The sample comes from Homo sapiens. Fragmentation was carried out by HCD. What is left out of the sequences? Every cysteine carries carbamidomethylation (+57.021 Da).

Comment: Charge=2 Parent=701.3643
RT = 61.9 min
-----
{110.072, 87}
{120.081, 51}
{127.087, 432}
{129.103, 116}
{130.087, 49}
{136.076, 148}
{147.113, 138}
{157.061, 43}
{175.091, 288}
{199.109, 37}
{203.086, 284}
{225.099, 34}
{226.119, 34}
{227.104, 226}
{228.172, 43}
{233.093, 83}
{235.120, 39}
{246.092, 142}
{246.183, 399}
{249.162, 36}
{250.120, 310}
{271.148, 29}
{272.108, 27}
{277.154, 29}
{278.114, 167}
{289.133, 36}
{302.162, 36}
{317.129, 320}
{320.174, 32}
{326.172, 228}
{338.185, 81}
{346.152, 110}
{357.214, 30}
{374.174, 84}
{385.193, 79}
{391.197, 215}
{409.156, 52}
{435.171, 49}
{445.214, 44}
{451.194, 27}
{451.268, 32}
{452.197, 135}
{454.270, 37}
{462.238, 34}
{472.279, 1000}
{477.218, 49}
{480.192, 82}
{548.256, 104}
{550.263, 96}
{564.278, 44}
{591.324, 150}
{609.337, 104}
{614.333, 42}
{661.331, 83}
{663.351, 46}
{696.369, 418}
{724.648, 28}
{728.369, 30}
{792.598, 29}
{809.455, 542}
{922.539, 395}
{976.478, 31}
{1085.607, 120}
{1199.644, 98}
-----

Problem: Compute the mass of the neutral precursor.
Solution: 1400.714 Da, the result of (m/z minus 1.00728) times 2.

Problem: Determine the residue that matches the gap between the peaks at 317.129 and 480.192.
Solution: Measured gap 163.063 versus residue mass 163.063: a match to tyrosine (Y).

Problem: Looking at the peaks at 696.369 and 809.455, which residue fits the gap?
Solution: The gap comes to 113.086. The residue that fits is leucine or isoleucine (L/I), residue mass 113.084.

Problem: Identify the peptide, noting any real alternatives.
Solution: {"AMNYLLSHPEVK": "99%"}

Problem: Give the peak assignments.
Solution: 110.072 (immonium H); 129.103 (y1-H2O); 130.087 (y1-NH3); 136.076 (immonium Y); 147.113 (y1); 175.091 (a2); 199.109 (int. PE-CO); 203.086 (b2); 225.099 (int. SH); 227.104 (int. PE); 228.172 (y2-H2O); 235.120 (int. HP); 246.092 (int. MN); 246.183 (y2); 249.162 (int. YL-CO); 250.120 (int. NY-CO); 277.154 (int. YL); 278.114 (int. NY); 289.133 (a3); 317.129 (b3); 320.174 (int. LSH-H2O); 326.172 (int. PEV); 338.185 (int. LSH); 357.214 (y3-H2O); 391.197 (int. NYL); 409.156 (int. MNY); 451.194 (int. SHPE); 451.268 (int. LLSH); 452.197 (a4); 454.270 (y4-H2O); 472.279 (y4); 480.192 (b4); 591.324 (y5-H2O); 609.337 (y5); 696.369 (y6); 809.455 (y7); 922.539 (y8); 1085.607 (y9); 1199.644 (y10)

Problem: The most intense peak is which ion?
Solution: The signal at m/z 472.279 is annotated y4: the last 4 residues (PEVK), charge 1+.